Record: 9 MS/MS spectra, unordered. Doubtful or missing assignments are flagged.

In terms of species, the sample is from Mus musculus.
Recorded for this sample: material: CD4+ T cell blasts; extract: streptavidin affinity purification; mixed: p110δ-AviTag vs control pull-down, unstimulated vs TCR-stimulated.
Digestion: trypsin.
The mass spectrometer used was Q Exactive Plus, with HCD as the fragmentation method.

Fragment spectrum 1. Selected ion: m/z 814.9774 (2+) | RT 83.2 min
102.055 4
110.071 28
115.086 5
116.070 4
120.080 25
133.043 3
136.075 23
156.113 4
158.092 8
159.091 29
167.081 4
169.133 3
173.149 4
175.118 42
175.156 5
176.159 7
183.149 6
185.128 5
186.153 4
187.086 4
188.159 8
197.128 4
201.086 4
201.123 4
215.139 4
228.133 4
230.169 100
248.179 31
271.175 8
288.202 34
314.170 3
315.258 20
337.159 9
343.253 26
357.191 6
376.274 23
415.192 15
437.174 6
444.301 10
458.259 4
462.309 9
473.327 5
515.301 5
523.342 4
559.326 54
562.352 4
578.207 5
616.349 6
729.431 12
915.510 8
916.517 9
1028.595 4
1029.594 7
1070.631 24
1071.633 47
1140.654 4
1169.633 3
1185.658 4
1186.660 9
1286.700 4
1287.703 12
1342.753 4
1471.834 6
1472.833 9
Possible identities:
  (tmt)-LTN(deam)GIWILAELR - confident
Mods: a TMT 6/10/11-plex tag on the N-terminus and deamidation on N3; Elemental formula: C73[13C]4H126N17[15N]O20; Calculated monoisotopic mass: 1627.9500 Da; Precursor error: -6.0 ppm; Cleavages seen: 9 of 11; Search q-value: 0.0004
Fragment annotation:
175.118 y(1)+
288.202 y(2)+
1070.631 y(9)+
1185.658 y(10)+
1286.700 y(11)+
343.253 b(1)+
444.301 b(2)+
559.326 b(3)+
616.349 b(4)+
729.431 b(5)+
915.510 b(6)+
1028.595 b(7)+
158.092 y(1)-NH3+
271.175 y(2)-NH3+
315.258 a(1)+
314.170 LAE internal
357.191 GIW internal
102.055 imm. E
159.091 imm. W
230.169 tag ion
916.517 b(6)+ iso1

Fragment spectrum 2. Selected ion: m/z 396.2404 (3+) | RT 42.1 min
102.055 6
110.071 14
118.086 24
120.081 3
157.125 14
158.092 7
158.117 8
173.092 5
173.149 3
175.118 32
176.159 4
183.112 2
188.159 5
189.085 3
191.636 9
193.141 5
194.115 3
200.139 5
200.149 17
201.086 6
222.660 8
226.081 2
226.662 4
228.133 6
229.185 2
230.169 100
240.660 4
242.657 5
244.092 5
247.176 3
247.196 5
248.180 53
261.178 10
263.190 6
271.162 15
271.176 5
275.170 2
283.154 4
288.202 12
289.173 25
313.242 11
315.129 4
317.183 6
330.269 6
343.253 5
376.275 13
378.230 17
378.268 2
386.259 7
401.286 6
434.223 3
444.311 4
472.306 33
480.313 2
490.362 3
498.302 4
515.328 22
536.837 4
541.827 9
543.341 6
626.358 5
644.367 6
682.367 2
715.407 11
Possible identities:
  NK(tmt)AENLLR - confident
Mods: a TMT 6/10/11-plex tag on K2; Elemental formula: C48[13C]4H92N15[15N]O15; Calculated monoisotopic mass: 1185.7033 Da; Precursor error: -3.3 ppm; Cleavages seen: 7 of 7; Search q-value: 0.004
Fragment annotation:
175.118 y(1)+
288.202 y(2)+
401.286 y(3)+
515.328 y(4)+
644.367 y(5)+
715.407 y(6)+
536.837 y(7)++
472.306 b(2)+
543.341 b(3)+
158.092 y(1)-NH3+
271.176 y(2)-NH3+
498.302 y(4)-NH3+
626.358 y(5)-H2O+
444.311 a(2)+
315.129 AEN internal
102.055 imm. E
230.169 tag ion

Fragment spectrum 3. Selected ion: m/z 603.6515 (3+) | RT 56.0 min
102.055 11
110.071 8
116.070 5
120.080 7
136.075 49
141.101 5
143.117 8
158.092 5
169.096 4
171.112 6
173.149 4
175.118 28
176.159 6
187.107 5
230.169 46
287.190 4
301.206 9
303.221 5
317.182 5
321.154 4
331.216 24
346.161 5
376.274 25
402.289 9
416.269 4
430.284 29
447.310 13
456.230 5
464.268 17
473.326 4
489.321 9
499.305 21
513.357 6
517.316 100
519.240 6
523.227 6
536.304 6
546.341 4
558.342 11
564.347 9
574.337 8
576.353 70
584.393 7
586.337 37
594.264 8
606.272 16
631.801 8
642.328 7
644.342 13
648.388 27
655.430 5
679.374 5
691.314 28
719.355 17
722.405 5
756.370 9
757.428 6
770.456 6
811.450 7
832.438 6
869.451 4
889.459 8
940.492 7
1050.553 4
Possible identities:
  (tmt)-AYIAYELNSVQH(ox)R - likely
Fragment annotation:
175.118 y(1)+
456.230 y(3)+
642.328 y(5)+
756.370 y(6)+
869.451 y(7)+
301.206 b(1)+
464.268 b(2)+
648.388 b(4)+
811.450 b(5)+
940.492 b(6)+
158.092 y(1)-NH3+
102.055 imm. E
110.071 imm. H
136.075 imm. Y
230.169 tag ion

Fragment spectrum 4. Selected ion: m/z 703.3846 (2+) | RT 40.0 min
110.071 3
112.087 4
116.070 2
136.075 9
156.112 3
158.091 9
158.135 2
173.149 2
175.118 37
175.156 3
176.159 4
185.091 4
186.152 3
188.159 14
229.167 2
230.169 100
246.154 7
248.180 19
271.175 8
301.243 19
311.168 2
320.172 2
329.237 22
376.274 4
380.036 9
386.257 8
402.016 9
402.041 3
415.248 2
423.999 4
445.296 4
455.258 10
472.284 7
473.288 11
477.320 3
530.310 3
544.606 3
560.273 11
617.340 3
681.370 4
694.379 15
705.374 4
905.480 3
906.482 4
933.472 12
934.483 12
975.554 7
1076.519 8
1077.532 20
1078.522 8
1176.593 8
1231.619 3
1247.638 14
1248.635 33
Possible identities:
  (tmt)-VGSGSSTQPSLR selected as M+1 - confident
Mods: a TMT 6/10/11-plex tag on the N-terminus; Elemental formula: C55[13C]4H102N17[15N]O21; Calculated monoisotopic mass: 1403.7571 Da; Cleavages seen: 7 of 11; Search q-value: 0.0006
Fragment annotation:
175.118 y(1)+
472.284 y(4)+
1076.519 y(11)+
329.237 b(1)+
386.257 b(2)+
473.288 b(3)+
530.310 b(4)+
617.340 b(5)+
933.472 b(8)+
158.091 y(1)-NH3+
271.175 y(2)-NH3+
455.258 y(4)-NH3+
301.243 a(1)+
445.296 a(3)+
905.480 a(8)+
112.087 imm. R-NH3
230.169 tag ion
906.482 a(8)+ iso1
934.483 b(8)+ iso1
1077.532 y(11)+ iso1

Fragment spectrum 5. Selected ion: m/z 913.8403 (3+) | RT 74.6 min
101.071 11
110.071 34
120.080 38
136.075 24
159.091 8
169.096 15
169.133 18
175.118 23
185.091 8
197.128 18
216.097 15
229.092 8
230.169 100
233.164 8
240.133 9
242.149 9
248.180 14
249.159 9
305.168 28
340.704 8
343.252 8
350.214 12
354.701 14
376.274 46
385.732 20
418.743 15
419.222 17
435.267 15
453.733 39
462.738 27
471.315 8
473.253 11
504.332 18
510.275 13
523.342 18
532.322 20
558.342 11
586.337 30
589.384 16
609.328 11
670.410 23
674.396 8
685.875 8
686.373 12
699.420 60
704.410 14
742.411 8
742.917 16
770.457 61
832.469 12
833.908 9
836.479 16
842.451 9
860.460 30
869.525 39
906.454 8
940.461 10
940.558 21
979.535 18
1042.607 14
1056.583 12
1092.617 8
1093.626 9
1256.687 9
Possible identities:
  (tmt)-ENIIAVATTNNLYIFQDK(tmt)VN selected as M+1 - confident
Mods: a TMT 6/10/11-plex tag on the N-terminus and a TMT 6/10/11-plex tag on K18; Elemental formula: C118[13C]8H202N28[15N]2O37; Calculated monoisotopic mass: 2737.5056 Da; Cleavages seen: 12 of 19; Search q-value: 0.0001
Fragment annotation:
589.384 y(3)+
704.410 y(4)+
832.469 y(5)+
979.535 y(6)+
1092.617 y(7)+
473.253 b(2)+
586.337 b(3)+
699.420 b(4)+
770.457 b(5)+
869.525 b(6)+
940.558 b(7)+
1256.687 b(10)+
558.342 a(3)+
242.149 AVA internal
101.071 imm. Q
120.080 imm. F
136.075 imm. Y
230.169 tag ion
1093.626 y(7)+ iso1

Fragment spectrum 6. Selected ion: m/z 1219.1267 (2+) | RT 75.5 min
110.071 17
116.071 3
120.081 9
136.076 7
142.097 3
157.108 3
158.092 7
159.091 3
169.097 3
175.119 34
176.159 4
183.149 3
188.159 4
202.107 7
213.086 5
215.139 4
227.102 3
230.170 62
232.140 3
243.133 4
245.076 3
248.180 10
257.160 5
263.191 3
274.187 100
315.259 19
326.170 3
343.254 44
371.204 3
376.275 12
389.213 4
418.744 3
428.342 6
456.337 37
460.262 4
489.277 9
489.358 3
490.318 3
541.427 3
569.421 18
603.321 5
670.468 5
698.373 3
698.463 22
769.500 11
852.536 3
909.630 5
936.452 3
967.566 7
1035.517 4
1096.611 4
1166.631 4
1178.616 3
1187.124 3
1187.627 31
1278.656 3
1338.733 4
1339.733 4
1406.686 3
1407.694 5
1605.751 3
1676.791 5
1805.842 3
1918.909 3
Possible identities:
  (tmt)-LLLEAM(ox)DELEVAFN(deam)NTNVR - likely
  (tmt)-LLLEAM(ox)DELEVAFNNTN(deam)VR - unlikely
The site of the modification is ambiguous.
Fragment annotation (top candidate):
175.119 y(1)+
274.187 y(2)+
489.277 y(4)+
603.321 y(5)+
936.452 y(8)+
1035.517 y(9)+
1406.686 y(12)+
343.254 b(1)+
456.337 b(2)+
569.421 b(3)+
698.463 b(4)+
769.500 b(5)+
157.108 y(1)-H2O+
158.092 y(1)-NH3+
257.160 y(2)-NH3+
371.204 y(3)-NH3+
852.536 b(6)-CH4SO+
967.566 b(7)-CH4SO+
1096.611 b(8)-CH4SO+
1338.733 b(10)-CH4SO+
315.259 a(1)+
428.342 a(2)+
541.427 a(3)+
670.468 a(4)+
1187.124 prec-CH4SO++
215.139 LE-CO internal
243.133 LE internal
245.076 DE internal
120.081 imm. F
230.170 tag ion
1339.733 b(10)-CH4SO+ iso1
1407.694 y(12)+ iso1

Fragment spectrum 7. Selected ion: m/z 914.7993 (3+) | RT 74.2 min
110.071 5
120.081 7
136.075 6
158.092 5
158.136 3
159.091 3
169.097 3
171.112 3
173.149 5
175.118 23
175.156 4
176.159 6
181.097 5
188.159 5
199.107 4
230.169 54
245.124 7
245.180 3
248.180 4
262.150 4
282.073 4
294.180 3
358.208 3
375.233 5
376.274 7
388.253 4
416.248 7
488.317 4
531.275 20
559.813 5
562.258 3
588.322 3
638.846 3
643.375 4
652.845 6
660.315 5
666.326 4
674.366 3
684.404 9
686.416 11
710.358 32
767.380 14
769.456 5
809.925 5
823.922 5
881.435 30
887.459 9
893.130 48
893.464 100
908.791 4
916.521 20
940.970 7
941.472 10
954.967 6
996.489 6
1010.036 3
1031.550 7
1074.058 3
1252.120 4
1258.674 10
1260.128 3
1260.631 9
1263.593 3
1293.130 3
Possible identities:
  (tmt)-WDETK(tmt)GEDNIDFM(ox)PTILSR selected as M+1 - confident
Mods: a TMT 6/10/11-plex tag on the N-terminus, a TMT 6/10/11-plex tag on K5 and oxidation on M13; Elemental formula: C115[13C]8H191N27[15N]2O39S; Calculated monoisotopic mass: 2740.3784 Da; Cleavages seen: 16 of 18; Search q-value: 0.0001
Fragment annotation:
175.118 y(1)+
262.150 y(2)+
375.233 y(3)+
488.317 y(4)+
686.416 y(6)+
416.248 b(1)+
531.275 b(2)+
660.315 b(3)+
559.813 b(5)++
588.322 b(6)++
652.845 b(7)++
710.358 b(8)++
767.380 b(9)++
823.922 b(10)++
881.435 b(11)++
954.967 b(12)++
158.092 y(1)-NH3+
245.124 y(2)-NH3+
358.208 y(3)-NH3+
769.456 y(7)-CH4SO+
916.521 y(8)-CH4SO+
1031.550 y(9)-CH4SO+
1258.674 y(11)-CH4SO+
388.253 a(1)+
893.130 prec-CH4SO+++
908.791 prec-NH3+++
120.081 imm. F
159.091 imm. W
230.169 tag ion
893.464 prec-CH4SO+++ iso1

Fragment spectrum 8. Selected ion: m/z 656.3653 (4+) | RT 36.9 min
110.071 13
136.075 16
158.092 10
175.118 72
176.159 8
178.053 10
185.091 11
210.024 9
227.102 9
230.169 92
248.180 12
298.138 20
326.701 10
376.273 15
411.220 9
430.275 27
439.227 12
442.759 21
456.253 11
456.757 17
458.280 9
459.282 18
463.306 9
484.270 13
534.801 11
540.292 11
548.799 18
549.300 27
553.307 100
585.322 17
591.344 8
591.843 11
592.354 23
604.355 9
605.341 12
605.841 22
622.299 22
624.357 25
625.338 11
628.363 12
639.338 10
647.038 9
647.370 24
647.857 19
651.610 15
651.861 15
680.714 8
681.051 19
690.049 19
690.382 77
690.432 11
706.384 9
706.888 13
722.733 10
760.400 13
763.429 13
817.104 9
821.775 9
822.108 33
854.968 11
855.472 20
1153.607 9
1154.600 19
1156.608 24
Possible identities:
  (tmt)-DRPVSQPSLVGSK(tmt)EEPPPSR selected as M+2 - probable
Mods: a TMT 6/10/11-plex tag on the N-terminus and a TMT 6/10/11-plex tag on K13; Elemental formula: C108[13C]8H192N30[15N]2O36; Calculated monoisotopic mass: 2619.4386 Da; Cleavages seen: 7 of 19; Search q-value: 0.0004
Fragment annotation:
175.118 y(1)+
456.253 y(4)+
553.307 y(5)+
706.384 y(11)++
854.968 y(14)++
456.757 b(6)++
548.799 b(8)++
605.341 b(9)++
647.038 b(14)+++
690.049 b(15)+++
158.092 y(1)-NH3+
439.227 y(4)-NH3+
484.270 b(2)-NH3+
651.610 prec-NH3++++
230.169 tag ion
549.300 b(8)++ iso1
605.841 b(9)++ iso1
647.370 b(14)+++ iso1
651.861 prec-NH3++++ iso1
690.382 b(15)+++ iso1
706.888 y(11)++ iso1
855.472 y(14)++ iso1

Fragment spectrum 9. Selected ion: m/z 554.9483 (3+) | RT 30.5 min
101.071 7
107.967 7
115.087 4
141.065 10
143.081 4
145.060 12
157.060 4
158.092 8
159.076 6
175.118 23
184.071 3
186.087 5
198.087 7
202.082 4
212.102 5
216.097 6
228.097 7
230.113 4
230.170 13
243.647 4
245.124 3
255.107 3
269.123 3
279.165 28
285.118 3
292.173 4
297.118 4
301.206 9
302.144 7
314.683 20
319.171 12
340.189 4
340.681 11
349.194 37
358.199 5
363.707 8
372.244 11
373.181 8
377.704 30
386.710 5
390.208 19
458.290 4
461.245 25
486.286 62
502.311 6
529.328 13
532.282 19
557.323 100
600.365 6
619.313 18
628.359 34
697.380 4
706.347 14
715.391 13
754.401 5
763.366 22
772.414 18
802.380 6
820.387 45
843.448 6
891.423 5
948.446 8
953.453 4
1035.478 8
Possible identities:
  (tmt)-AANAASGAGGSSAAAGSR - confident
Mods: a TMT 6/10/11-plex tag on the N-terminus; Elemental formula: C62[13C]4H112N23[15N]O26; Calculated monoisotopic mass: 1661.8284 Da; Precursor error: -3.2 ppm; Cleavages seen: 16 of 17; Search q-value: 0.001
Fragment annotation:
175.118 y(1)+
319.171 y(3)+
390.208 y(4)+
461.245 y(5)+
532.282 y(6)+
619.313 y(7)+
706.347 y(8)+
763.366 y(9)+
820.387 y(10)+
891.423 y(11)+
948.446 y(12)+
1035.478 y(13)+
301.206 b(1)+
372.244 b(2)+
486.286 b(3)+
557.323 b(4)+
628.359 b(5)+
715.391 b(6)+
772.414 b(7)+
843.448 b(8)+
158.092 y(1)-NH3+
245.124 y(2)-NH3+
302.144 y(3)-NH3+
373.181 y(4)-NH3+
802.380 y(10)-H2O+
697.380 b(6)-H2O+
754.401 b(7)-H2O+
458.290 a(3)+
529.328 a(4)+
600.365 a(5)+
115.087 AA-CO internal
141.065 AS-H2O internal
143.081 AA internal
145.060 SG internal
159.076 AS internal
184.071 GGS-H2O internal
186.087 AN internal
198.087 ASG-H2O internal
202.082 GGS internal
212.102 AAS-H2O internal
216.097 ASG internal
230.113 AAS internal
230.170 tag ion